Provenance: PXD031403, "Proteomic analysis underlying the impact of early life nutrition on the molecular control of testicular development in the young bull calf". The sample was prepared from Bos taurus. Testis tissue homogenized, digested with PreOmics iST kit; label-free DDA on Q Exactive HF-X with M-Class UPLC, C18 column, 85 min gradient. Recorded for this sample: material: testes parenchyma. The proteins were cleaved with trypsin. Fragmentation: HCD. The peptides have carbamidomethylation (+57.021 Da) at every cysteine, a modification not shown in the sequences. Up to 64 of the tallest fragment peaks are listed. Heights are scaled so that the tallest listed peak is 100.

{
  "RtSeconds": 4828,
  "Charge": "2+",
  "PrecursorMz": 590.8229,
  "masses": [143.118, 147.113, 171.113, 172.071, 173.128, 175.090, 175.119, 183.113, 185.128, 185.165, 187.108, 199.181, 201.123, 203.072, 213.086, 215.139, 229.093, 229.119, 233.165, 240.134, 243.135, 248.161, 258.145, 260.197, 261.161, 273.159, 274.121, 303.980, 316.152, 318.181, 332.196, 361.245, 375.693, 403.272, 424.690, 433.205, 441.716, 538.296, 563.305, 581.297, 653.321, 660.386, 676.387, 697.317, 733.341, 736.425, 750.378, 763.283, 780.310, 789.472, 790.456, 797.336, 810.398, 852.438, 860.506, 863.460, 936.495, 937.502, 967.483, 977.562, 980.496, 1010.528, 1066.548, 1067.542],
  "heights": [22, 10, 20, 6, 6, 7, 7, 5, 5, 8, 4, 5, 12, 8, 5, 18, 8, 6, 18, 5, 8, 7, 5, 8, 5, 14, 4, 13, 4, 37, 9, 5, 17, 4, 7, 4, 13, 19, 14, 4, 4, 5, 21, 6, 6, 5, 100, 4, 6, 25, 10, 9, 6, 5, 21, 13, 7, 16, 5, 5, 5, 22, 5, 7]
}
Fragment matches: 143.118: a2+; 171.113: b2+; 175.119: y1+; 318.181: b3+; 375.693: y6++; 538.296: y4+; 653.321: y5+; 750.378: y6+; 863.460: y7+; 1010.528: y8+
Peptide call: AVFIPDIYSR 99%
Mass error: +2.1 ppm | Share of listed intensity explained: 37% | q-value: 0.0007 | Protein: E3 UFM1-protein ligase 1 (UFL1, A1A4I9) | Location: 242-251 | Precursor neutral mass: 1179.631 Da | Residues whose order the peaks leave open: A1-V2, I7-S9